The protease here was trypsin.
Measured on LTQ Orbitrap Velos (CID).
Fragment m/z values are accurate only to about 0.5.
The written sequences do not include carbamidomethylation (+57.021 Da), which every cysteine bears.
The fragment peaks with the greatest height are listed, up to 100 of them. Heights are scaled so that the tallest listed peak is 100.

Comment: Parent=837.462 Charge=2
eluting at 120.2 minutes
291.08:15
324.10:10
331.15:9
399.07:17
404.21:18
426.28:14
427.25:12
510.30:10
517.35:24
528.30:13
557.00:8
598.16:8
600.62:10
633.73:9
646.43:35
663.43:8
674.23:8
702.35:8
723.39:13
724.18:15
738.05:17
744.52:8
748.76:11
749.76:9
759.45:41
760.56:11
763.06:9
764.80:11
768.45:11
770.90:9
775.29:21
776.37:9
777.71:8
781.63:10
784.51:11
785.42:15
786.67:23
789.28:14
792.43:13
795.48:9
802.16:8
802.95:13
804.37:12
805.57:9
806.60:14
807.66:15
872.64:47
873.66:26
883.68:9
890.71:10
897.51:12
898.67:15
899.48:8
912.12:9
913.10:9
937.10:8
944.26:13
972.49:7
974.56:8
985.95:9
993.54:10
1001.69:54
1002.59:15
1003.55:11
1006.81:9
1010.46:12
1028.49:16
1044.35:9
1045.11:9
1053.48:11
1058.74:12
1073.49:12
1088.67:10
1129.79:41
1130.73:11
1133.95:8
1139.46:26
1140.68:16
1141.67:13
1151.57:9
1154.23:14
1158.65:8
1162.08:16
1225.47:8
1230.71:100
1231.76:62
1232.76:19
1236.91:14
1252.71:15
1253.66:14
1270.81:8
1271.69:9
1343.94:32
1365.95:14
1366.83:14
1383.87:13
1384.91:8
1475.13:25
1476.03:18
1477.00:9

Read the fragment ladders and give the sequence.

The precursor is at m/z 837.462, its charge is 2+, and its neutral mass is 1672.909 Da.

Stepping through the y ions from the C-terminus, beginning from water plus a proton (19.018):
y? 291.08: +272.06 = a gap of unknown composition
y? 404.21: +113.13 = L/I
y? 517.35: +113.14 = L/I
y? 646.43: +129.08 = E
y? 759.45: +113.02 = L/I
y? 872.64: +113.19 = L/I
y? 1001.69: +129.05 = E
y? 1129.79: +128.10 = K/Q
y? 1230.71: +100.92 = T
y? 1343.94: +113.23 = L/I
From: last y ion; to: whole peptide (MH+); difference: 329.98 = a gap of unknown composition

b series (read from the N-terminus; start 1.007, a proton):
b? 331.15: +330.14 = a gap of unknown composition
b? 802.16: +471.01 = a gap of unknown composition
b? 1028.49: +226.33 = perhaps E + P, or L/I + L/I (order unknown)
b? 1270.81: +242.32 = perhaps E + L/I, or K/Q + N (order unknown)
b? 1383.87: +113.06 = L/I
How far from the last b ion to MH+ minus water? 272.04 = a gap of unknown composition

So far the sequence reads [330.14 Da]LT(K/Q)ELLELL[272.06 Da], with masses in place of the unread parts. L = Leu or Ile.

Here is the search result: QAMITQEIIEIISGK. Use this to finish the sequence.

- QAM: calculated 330.136, observed 330.14
- SGK: calculated 272.148, observed 272.06
Total: 1672.907 Da calculated, 1672.909 Da from the precursor.

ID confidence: very strong, 99%
Fragment annotation: 291.08 y3; 331.15 b3; 404.21 y4; 426.28 b4-H2O; 517.35 y5; 528.30 b5-NH3; 646.43 y6; 663.43 y12-H2O^2; 738.05 y13^2; 759.45 y7; 760.56 y7 isotope; 784.51 b7-H2O; 785.42 b7-NH3; 802.16 b7; 872.64 y8; 873.66 y8 isotope; 897.51 b8-H2O; 1001.69 y9; 1002.59 y9 isotope; 1028.49 b9; 1129.79 y10; 1130.73 y10 isotope; 1230.71 y11; 1231.76 y11 isotope; 1252.71 b11-H2O; 1270.81 b11; 1343.94 y12; 1366.83 b12-NH3; 1383.87 b12; 1384.91 b12 isotope